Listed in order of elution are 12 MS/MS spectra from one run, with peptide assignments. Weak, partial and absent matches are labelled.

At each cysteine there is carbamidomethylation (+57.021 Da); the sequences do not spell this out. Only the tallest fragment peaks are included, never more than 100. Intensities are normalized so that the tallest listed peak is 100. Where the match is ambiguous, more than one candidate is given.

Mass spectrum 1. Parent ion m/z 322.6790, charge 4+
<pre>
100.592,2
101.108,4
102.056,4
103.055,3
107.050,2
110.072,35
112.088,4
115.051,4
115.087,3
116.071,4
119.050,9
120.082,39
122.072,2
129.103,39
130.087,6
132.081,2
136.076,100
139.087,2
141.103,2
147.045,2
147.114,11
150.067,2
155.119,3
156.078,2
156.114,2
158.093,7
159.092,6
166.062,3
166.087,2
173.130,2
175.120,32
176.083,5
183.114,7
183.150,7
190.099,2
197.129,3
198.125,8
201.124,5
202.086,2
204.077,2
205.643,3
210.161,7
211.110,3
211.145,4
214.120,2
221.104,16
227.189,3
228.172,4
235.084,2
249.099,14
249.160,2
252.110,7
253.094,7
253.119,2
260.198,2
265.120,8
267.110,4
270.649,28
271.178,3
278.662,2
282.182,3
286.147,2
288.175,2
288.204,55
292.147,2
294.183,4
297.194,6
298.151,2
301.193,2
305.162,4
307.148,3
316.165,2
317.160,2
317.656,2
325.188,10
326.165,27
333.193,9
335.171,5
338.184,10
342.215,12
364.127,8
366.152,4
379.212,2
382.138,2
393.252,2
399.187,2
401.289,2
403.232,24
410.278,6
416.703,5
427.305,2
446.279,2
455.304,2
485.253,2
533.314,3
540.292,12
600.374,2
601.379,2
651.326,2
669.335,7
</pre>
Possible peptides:
1) KVNLYEHDLR selected as M+1, high
Theoretical neutral mass: 1285.6779 Da
Protein: Mss51p (MSS51, A0A1D8PU44)
Residues: 110-119
Matched peaks:
175.120 y(1)
288.204 y(2)
403.232 y(3)
540.292 y(4)
270.649 y(4)²⁺
669.335 y(5)
335.171 y(5)²⁺
416.703 y(6)²⁺
228.172 b(2)
342.215 b(3)
455.304 b(4)
158.093 y(1)-NH3
271.178 y(2)-NH3
651.326 y(5)-H2O
326.165 y(5)-H2O²⁺
210.161 b(2)-H2O
211.145 b(2)-NH3
325.188 b(3)-NH3
101.108 a(1)
427.305 a(4)
214.120 internal VN
249.099 internal EH-H2O
253.094 internal HD
267.110 internal EH
364.127 internal EHD-H2O
382.138 internal EHD
102.056 imm. E
110.072 imm. H
112.088 imm. R-NH3
136.076 imm. Y

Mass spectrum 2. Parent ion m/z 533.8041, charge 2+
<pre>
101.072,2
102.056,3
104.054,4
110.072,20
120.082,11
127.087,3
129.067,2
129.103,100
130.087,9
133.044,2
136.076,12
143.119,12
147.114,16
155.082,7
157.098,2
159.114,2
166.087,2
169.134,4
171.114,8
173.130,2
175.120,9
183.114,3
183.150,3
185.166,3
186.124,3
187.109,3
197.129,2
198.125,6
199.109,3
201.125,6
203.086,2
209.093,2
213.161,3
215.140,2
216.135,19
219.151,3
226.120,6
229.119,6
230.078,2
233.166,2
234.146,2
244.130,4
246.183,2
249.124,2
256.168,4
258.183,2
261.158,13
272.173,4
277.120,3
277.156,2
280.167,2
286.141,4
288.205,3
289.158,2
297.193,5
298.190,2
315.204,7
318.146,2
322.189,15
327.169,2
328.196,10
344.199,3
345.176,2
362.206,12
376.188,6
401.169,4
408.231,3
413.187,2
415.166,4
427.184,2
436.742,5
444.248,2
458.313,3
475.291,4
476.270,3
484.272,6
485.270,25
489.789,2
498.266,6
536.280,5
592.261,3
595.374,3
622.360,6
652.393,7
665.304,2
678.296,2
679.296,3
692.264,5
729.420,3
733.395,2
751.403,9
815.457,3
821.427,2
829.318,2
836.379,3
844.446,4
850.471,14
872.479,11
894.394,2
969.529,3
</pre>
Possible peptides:
1) SKVEFLTNK selected as M+1, high
Theoretical neutral mass: 1064.5866 Da
Protein: ATP-dependent RNA helicase eIF4A (TIF1, P87206)
Residues: 273-281
Matched peaks:
147.114 y(1)
261.158 y(2)
362.206 y(3)
475.291 y(4)
622.360 y(5)
751.403 y(6)
850.471 y(7)
489.789 y(8)²⁺
216.135 b(2)
315.204 b(3)
444.248 b(4)
129.103 y(1)-H2O
130.087 y(1)-NH3
244.130 y(2)-NH3
344.199 y(3)-H2O
345.176 y(3)-NH3
733.395 y(6)-H2O
198.125 b(2)-H2O
199.109 b(2)-NH3
297.193 b(3)-H2O
376.188 internal VEF
102.056 imm. E
120.082 imm. F

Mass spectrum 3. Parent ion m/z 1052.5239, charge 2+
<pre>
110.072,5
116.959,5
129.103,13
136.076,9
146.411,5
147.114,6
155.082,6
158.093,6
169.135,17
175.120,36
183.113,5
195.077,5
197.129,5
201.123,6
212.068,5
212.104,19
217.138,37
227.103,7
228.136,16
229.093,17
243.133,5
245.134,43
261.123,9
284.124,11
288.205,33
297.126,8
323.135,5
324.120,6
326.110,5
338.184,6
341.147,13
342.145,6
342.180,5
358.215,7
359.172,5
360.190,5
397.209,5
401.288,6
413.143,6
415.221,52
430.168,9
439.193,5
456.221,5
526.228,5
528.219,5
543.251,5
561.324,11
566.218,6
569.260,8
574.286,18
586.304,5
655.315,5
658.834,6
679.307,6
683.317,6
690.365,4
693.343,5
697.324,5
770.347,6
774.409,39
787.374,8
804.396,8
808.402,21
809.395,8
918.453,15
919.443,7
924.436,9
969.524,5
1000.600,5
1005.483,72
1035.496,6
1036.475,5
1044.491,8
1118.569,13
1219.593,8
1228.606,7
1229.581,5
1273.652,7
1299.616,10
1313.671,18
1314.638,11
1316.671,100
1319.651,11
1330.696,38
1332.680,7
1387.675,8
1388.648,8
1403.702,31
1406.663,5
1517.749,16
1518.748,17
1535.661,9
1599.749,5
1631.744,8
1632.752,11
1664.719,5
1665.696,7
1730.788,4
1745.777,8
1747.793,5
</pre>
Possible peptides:
1) IMINNNSPTISNNECIIR selected as M+1, fairly high
Theoretical neutral mass: 2102.0249 Da
Protein: Mitochondrial 15S rRNA processing factor CCM1 (PPR7, A0A1D8PIL7)
Residues: 352-369
Matched peaks:
175.120 y(1)
288.205 y(2)
401.288 y(3)
561.324 y(4)
690.365 y(5)
918.453 y(7)
1005.483 y(8)
1118.569 y(9)
1316.671 y(11)
658.834 y(11)²⁺
1403.702 y(12)
1517.749 y(13)
245.134 b(2)
358.215 b(3)
586.304 b(5)
787.374 b(7)
158.093 y(1)-NH3
693.343 y(12)-H2O²⁺
683.317 b(6)-NH3
770.347 b(7)-NH3
217.138 a(2)
183.113 internal IS-H2O
201.123 internal IS
228.136 internal IN
229.093 internal NN
342.180 internal INN
430.168 internal NNNS
456.221 internal INNN
1518.748 y(13)+i

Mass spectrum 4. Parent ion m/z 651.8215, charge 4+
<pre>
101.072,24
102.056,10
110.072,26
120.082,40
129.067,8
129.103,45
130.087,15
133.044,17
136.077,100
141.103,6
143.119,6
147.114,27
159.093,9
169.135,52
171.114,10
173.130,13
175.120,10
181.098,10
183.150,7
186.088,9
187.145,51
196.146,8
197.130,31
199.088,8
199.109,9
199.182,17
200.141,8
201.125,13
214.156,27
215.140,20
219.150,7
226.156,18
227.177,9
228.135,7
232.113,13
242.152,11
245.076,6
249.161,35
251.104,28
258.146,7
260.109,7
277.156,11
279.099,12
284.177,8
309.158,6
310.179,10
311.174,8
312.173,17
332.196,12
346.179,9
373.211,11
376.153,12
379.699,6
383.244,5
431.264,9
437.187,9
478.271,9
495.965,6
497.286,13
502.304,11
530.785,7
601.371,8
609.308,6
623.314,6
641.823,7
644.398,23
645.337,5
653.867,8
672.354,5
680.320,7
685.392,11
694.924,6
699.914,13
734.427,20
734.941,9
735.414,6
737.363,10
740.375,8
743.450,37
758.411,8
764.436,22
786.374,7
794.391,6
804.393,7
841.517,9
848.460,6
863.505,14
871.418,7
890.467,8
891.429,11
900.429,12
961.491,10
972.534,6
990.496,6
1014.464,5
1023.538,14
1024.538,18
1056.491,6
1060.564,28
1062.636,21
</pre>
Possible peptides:
1) ILHSDGYTQDELEEYRPFVYK selected as M+2, fairly high
Theoretical neutral mass: 2601.2387 Da
Protein: Guanine nucleotide-binding protein subunit alpha (GPA2, A0A1D8PJG1)
Residues: 155-175
Matched peaks:
147.114 y(1)
310.179 y(2)
972.534 y(7)
672.354 y(10)²⁺
794.391 y(12)²⁺
227.177 b(2)
623.314 b(6)
786.374 b(7)
129.103 y(1)-H2O
130.087 y(1)-NH3
900.429 y(14)-NH3²⁺
199.182 a(2)
101.072 imm. Q
102.056 imm. E
110.072 imm. H
120.082 imm. F
136.077 imm. Y

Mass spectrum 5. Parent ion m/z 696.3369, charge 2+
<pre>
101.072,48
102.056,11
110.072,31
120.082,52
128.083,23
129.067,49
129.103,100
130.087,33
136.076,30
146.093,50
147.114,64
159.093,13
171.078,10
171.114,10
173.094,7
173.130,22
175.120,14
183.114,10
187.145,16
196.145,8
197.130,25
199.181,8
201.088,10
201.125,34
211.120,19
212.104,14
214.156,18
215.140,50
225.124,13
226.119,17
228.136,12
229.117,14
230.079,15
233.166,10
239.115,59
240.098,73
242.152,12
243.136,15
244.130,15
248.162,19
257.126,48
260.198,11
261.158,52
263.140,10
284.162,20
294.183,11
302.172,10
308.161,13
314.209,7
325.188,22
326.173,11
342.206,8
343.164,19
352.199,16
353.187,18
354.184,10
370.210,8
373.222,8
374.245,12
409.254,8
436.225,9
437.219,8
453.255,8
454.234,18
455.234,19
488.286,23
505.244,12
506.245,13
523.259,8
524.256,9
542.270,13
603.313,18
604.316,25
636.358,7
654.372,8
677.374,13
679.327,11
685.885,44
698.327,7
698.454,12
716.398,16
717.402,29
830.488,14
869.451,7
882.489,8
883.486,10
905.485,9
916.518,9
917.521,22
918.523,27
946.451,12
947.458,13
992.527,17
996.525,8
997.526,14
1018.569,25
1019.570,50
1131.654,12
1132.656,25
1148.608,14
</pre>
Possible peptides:
1) LGDQDAIHYMTK, low
Matched peaks:
147.114 y(1)
248.162 y(2)
542.270 y(4)
679.327 y(5)
171.114 b(2)
129.103 y(1)-H2O
130.087 y(1)-NH3
524.256 y(4)-H2O
101.072 imm. Q
110.072 imm. H
136.076 imm. Y

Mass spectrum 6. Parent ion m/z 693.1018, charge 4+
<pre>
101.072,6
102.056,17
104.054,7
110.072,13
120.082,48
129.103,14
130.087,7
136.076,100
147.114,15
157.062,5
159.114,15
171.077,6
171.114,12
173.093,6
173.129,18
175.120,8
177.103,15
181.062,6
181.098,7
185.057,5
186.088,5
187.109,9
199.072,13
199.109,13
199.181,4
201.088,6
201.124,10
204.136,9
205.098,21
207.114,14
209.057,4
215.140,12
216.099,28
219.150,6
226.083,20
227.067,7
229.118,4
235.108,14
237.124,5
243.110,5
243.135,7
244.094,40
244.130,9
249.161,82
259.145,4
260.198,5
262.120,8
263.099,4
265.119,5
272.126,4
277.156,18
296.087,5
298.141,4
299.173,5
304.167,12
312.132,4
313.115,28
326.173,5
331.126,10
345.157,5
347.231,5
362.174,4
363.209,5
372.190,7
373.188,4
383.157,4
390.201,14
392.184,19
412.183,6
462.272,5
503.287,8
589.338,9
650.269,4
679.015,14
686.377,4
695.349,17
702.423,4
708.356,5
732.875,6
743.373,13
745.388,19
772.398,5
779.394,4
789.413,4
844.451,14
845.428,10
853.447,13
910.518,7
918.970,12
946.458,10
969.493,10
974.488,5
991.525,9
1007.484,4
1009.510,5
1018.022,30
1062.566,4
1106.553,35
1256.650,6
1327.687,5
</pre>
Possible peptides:
1) NESVGFVPTMGALHAGHCSLINQSIK selected as M+2, high
Theoretical neutral mass: 2766.3582 Da
Protein: Pantoate--beta-alanine ligase (PAN6, A0A1D8PS97)
Residues: 27-52
Matched peaks:
147.114 y(1)
260.198 y(2)
347.231 y(3)
589.338 y(5)
702.423 y(6)
1062.566 y(9)
1256.650 y(11)
1327.687 y(12)
732.875 y(13)²⁺
789.413 y(14)²⁺
853.447 y(16)²⁺
918.970 y(17)²⁺
969.493 y(18)²⁺
1018.022 y(19)²⁺
679.015 y(19)³⁺
244.094 b(2)
331.126 b(3)
129.103 y(1)-H2O
130.087 y(1)-NH3
1009.510 y(19)-NH3²⁺
226.083 b(2)-H2O
227.067 b(2)-NH3
313.115 b(3)-H2O
412.183 b(4)-H2O
216.099 a(2)
244.130 internal SVG
304.167 internal VGF
101.072 imm. Q
102.056 imm. E
104.054 imm. M
110.072 imm. H
120.082 imm. F

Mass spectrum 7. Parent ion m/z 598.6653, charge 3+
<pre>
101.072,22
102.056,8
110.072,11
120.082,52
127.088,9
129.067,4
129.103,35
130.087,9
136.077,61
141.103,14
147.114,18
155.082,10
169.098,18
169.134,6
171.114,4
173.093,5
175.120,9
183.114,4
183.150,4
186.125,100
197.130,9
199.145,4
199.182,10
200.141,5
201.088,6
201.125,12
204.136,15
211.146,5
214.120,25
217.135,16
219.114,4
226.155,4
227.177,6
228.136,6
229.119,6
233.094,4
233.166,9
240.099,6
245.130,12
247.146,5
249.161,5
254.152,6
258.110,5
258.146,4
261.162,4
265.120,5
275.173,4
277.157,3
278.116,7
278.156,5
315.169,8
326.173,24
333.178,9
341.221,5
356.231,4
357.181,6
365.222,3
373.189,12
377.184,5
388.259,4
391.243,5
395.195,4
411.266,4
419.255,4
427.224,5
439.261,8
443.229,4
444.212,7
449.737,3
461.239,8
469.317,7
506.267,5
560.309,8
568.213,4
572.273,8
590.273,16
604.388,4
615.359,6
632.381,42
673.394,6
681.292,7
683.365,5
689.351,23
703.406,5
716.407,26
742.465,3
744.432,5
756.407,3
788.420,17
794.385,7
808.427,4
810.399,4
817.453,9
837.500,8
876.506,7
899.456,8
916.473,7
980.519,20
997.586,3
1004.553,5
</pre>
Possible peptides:
1) KNLLYPFQVVEQEGK selected as M+2, high
Theoretical neutral mass: 1790.9567 Da
Protein: Small ribosomal subunit protein uS9m (MRPS9, O94150)
Residues: 252-266
Matched peaks:
147.114 y(1)
204.136 y(2)
333.178 y(3)
461.239 y(4)
689.351 y(6)
788.420 y(7)
916.473 y(8)
356.231 b(3)
469.317 b(4)
632.381 b(5)
365.222 b(6)²⁺
876.506 b(7)
1004.553 b(8)
129.103 y(1)-H2O
130.087 y(1)-NH3
186.125 y(2)-H2O
315.169 y(3)-H2O
443.229 y(4)-H2O
444.212 y(4)-NH3
572.273 y(5)-H2O
899.456 y(8)-NH3
449.737 y(8)-H2O²⁺
226.155 b(4)-H2O²⁺
615.359 b(5)-NH3
604.388 a(5)
341.221 internal NLL
357.181 internal VEQ
373.189 internal PFQ
101.072 imm. Q
102.056 imm. E
120.082 imm. F
136.077 imm. Y

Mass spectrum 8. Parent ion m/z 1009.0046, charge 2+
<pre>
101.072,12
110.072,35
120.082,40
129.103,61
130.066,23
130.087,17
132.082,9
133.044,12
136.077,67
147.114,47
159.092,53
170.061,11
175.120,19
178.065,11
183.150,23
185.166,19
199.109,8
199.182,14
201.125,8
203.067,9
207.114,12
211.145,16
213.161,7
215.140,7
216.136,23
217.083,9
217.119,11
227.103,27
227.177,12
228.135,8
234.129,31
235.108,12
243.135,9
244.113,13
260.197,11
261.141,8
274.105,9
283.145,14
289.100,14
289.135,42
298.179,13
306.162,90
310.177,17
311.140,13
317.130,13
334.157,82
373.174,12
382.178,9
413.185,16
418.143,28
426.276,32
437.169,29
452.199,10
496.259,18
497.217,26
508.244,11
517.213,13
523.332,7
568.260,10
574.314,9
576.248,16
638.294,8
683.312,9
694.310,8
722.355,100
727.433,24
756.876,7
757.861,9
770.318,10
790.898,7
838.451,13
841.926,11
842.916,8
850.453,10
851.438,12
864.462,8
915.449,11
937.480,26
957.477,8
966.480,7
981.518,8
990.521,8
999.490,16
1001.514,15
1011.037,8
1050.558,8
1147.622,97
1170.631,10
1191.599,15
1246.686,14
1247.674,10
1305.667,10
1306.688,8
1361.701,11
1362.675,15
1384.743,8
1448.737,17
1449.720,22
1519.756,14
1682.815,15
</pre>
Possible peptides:
1) WFYASDVPISKPEWYK selected as M+1, high
Theoretical neutral mass: 2014.9829 Da
Protein: Carboxylic ester hydrolase (CAALFM_C203140CA, A0A1D8PGT1)
Residues: 55-70
Matched peaks:
147.114 y(1)
310.177 y(2)
496.259 y(3)
722.355 y(5)
850.453 y(6)
937.480 y(7)
1050.558 y(8)
1147.622 y(9)
574.314 y(9)²⁺
1246.686 y(10)
1361.701 y(11)
1448.737 y(12)
1519.756 y(13)
1682.815 y(14)
841.926 y(14)²⁺
915.449 y(15)²⁺
334.157 b(2)
497.217 b(3)
568.260 b(4)
770.318 b(6)
129.103 y(1)-H2O
130.087 y(1)-NH3
306.162 a(2)
999.490 precursor-H2O²⁺
183.150 internal PI-CO
199.109 internal PE-CO
201.125 internal IS
203.067 internal SD
207.114 internal YA-CO
211.145 internal PI
216.136 internal SK
227.103 internal PE
235.108 internal YA
274.105 internal ASD
283.145 internal FY-CO
298.179 internal PIS
311.140 internal FY
373.174 internal ASDV
382.178 internal FYA
413.185 internal PEW
426.276 internal PISK
437.169 internal YASD
576.248 internal PEWY
120.082 imm. F
136.077 imm. Y
159.092 imm. W

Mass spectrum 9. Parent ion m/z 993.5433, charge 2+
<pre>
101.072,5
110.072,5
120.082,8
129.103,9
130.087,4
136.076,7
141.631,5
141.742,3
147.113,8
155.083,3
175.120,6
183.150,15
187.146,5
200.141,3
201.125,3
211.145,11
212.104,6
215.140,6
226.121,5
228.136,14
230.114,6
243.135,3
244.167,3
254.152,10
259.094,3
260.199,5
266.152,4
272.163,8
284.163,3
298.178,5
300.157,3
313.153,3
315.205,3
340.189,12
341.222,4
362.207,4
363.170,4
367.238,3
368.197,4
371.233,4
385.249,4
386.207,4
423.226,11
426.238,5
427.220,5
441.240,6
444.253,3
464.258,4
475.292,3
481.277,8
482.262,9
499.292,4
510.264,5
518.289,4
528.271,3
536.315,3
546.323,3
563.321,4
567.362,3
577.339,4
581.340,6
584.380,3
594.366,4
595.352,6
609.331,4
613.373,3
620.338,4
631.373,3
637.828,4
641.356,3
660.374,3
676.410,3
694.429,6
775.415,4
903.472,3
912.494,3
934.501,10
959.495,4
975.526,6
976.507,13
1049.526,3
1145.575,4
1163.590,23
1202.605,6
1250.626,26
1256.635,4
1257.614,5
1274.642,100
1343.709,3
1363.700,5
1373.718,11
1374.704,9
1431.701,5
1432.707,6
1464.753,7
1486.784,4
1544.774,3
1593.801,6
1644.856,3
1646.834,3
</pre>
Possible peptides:
1) LNLGTLVPQDSNIGTSSLR selected as M+1, high
Theoretical neutral mass: 1984.0589 Da
Matched peaks:
175.120 y(1)
563.321 y(5)
620.338 y(6)
934.501 y(9)
1049.526 y(10)
1274.642 y(12)
637.828 y(12)²⁺
1373.718 y(13)
1486.784 y(14)
1644.856 y(16)
228.136 b(2)
341.222 b(3)
499.292 b(5)
444.253 y(4)-H2O
1256.635 y(12)-H2O
1257.614 y(12)-NH3
481.277 b(5)-H2O
482.262 b(5)-NH3
594.366 b(6)-H2O
595.352 b(6)-NH3
694.429 b(7)-NH3
1593.801 b(16)-NH3
200.141 a(2)
254.152 internal LGT-H2O
272.163 internal LGT
371.233 internal GTLV
385.249 internal LGTL
386.207 internal NLGT
101.072 imm. Q

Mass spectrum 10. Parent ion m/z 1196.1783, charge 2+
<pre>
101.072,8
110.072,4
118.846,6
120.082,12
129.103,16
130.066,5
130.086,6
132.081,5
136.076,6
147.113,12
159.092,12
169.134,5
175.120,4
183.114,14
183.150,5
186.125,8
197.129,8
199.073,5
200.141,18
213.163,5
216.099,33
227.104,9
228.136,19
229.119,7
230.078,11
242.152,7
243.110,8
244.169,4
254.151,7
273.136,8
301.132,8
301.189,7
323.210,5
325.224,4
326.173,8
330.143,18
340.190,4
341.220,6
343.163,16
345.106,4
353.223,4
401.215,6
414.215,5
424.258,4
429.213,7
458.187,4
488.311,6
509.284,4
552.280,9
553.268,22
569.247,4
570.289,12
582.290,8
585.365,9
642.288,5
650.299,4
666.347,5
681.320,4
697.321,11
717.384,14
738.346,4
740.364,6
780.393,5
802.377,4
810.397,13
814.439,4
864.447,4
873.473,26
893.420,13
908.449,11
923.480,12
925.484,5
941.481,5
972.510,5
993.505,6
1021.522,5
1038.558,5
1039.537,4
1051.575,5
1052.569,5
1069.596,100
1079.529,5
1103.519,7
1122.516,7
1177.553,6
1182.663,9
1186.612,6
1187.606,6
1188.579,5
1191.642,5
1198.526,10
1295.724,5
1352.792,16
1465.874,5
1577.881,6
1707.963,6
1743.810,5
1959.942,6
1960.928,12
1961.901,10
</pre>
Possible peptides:
1) QVINDINQLGLIPVGVNDDLIK selected as M+1, high
Theoretical neutral mass: 2389.3217 Da
Protein: Nuclear pore protein (CAALFM_C201220WA, A0A1D8PGB0)
Residues: 849-870
Matched peaks:
147.113 y(1)
488.311 y(4)
717.384 y(6)
873.473 y(8)
1069.596 y(10)
1182.663 y(11)
1352.792 y(13)
1465.874 y(14)
1707.963 y(16)
228.136 b(2)
341.220 b(3)
570.289 b(5)
925.484 b(8)
1038.558 b(9)
129.103 y(1)-H2O
130.086 y(1)-NH3
1051.575 y(10)-H2O
1052.569 y(10)-NH3
323.210 b(3)-H2O
552.280 b(5)-H2O
553.268 b(5)-NH3
666.347 b(6)-NH3
780.393 b(7)-NH3
908.449 b(8)-NH3
1021.522 b(9)-NH3
1191.642 b(11)-NH3
101.072 a(1)
200.141 a(2)
254.151 internal PVG
343.163 internal IND
345.106 internal NDD
353.223 internal PVGV
458.187 internal NDDL
582.290 internal PVGVND

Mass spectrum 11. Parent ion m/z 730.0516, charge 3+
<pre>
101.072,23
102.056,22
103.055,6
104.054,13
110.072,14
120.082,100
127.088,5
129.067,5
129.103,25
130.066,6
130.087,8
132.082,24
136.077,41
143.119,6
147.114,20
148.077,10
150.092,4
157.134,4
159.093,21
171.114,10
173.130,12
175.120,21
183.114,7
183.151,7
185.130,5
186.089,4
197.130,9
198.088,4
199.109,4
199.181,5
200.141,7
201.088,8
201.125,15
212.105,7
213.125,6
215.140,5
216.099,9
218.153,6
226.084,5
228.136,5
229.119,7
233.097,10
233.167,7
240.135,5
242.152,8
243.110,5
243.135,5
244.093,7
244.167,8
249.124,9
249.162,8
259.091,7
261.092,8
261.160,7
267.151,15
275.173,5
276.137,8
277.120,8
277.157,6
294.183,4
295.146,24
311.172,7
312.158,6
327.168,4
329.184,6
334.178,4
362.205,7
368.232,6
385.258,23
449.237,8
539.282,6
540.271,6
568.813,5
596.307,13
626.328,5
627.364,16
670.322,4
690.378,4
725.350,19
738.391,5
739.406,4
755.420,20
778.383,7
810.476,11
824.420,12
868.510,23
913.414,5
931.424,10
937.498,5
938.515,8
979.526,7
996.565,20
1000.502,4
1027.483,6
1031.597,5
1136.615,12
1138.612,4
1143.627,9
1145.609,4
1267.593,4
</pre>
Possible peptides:
1) QSLLDMENLFQLQNQPIR selected as M+1, high
Theoretical neutral mass: 2186.1154 Da
Protein: Iron-sulfur clusters transporter ATM1, mitochondrial (ATM1, Q59R09)
Residues: 415-432
Matched peaks:
175.120 y(1)
385.258 y(3)
627.364 y(5)
755.420 y(6)
868.510 y(7)
996.565 y(8)
1143.627 y(9)
216.099 b(2)
329.184 b(3)
931.424 b(8)
368.232 y(3)-NH3
738.391 y(6)-NH3
198.088 b(2)-H2O
311.172 b(3)-H2O
312.158 b(3)-NH3
539.282 b(5)-H2O
540.271 b(5)-NH3
670.322 b(6)-H2O
913.414 b(8)-H2O
1027.483 b(9)-NH3
101.072 a(1)
102.056 imm. E
104.054 imm. M
120.082 imm. F

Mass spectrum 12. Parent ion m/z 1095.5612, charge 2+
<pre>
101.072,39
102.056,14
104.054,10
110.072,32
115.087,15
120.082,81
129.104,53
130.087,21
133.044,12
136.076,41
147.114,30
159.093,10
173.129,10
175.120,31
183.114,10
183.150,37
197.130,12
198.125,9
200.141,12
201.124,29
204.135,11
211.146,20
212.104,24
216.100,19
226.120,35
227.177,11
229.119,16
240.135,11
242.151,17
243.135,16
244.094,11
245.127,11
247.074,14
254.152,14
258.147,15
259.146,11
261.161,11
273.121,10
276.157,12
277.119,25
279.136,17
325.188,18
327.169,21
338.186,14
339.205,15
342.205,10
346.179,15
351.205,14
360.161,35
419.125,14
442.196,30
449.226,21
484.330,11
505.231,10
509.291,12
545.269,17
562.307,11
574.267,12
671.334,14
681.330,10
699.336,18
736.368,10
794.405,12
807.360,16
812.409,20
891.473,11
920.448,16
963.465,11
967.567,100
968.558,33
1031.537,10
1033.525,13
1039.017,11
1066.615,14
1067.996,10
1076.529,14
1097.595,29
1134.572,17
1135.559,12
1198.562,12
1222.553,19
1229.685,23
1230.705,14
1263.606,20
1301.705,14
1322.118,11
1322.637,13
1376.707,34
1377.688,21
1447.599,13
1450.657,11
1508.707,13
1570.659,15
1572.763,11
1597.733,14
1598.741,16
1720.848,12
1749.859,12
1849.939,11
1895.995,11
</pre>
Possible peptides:
1) LPQTDGSIIETIICEELEK selected as M+2, high
Theoretical neutral mass: 2187.0981 Da
Protein: UDP-N-acetylglucosamine transferase subunit ALG13 (ALG13, Q5ABE5)
Residues: 275-293
Matched peaks:
147.114 y(1)
276.157 y(2)
807.360 y(6)
920.448 y(7)
1033.525 y(8)
1134.572 y(9)
1376.707 y(11)
1849.939 y(16)
211.146 b(2)
339.205 b(3)
699.336 b(7)
129.104 y(1)-H2O
130.087 y(1)-NH3
258.147 y(2)-H2O
681.330 b(7)-H2O
794.405 b(8)-H2O
183.150 a(2)
101.072 imm. Q
102.056 imm. E
133.044 imm. C(cam)

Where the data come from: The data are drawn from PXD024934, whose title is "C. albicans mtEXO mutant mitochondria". The sample material stems from Candida albicans. Conditions of this sample: material: isolated mitochondria; extract: FASP trypsin digest. Digestion was done with trypsin. Note that the data were acquired on LTQ Orbitrap Elite with HCD fragmentation.